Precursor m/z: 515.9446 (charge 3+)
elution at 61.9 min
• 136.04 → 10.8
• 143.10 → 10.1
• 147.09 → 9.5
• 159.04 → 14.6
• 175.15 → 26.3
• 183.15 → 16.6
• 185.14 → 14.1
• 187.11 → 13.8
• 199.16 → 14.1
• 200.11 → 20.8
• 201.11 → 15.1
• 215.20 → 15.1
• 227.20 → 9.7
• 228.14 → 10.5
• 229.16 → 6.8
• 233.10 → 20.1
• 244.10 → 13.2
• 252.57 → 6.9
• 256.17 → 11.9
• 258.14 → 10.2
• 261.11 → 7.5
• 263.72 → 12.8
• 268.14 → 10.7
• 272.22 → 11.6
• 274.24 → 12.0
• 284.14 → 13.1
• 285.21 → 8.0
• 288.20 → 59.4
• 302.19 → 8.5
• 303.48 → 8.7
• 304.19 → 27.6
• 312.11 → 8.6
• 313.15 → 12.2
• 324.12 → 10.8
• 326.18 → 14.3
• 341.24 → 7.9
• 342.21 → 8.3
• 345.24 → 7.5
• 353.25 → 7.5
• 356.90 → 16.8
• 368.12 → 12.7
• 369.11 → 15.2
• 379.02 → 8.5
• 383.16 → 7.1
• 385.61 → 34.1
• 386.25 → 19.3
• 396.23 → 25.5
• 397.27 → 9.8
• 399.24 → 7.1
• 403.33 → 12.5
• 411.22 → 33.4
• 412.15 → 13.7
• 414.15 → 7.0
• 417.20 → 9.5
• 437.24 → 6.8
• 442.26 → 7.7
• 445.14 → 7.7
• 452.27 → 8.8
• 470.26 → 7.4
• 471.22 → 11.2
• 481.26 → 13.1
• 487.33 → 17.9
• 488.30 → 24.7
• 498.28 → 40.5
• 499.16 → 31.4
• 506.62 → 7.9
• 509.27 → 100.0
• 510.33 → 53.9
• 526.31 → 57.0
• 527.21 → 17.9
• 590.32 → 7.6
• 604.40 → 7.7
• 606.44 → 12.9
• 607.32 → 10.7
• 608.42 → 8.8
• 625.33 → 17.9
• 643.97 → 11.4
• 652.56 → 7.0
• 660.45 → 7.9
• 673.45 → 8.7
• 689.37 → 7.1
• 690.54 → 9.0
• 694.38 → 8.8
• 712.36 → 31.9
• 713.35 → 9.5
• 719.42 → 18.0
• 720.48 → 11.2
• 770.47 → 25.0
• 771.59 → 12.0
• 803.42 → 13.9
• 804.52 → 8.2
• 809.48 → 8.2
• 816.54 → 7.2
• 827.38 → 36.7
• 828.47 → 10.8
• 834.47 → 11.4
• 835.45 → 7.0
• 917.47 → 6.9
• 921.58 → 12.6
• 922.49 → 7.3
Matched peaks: no ion series assigned
Ranking: not identified
Observed mass: 1544.812 Da

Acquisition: Source species: Homo sapiens. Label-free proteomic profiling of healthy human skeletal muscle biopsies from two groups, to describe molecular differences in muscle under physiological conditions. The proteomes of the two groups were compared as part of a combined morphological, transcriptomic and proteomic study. Conditions of this sample: material: skeletal muscle biopsy; clinical group: healthy (no neuromuscular disorder); extract: whole tissue protein lysate, tryptic digest. Protease: trypsin. The fragmentation method was HCD, and the measurements were made on Orbitrap Fusion Lumos. Fragment masses are of low resolution, good to about 0.5 m/z.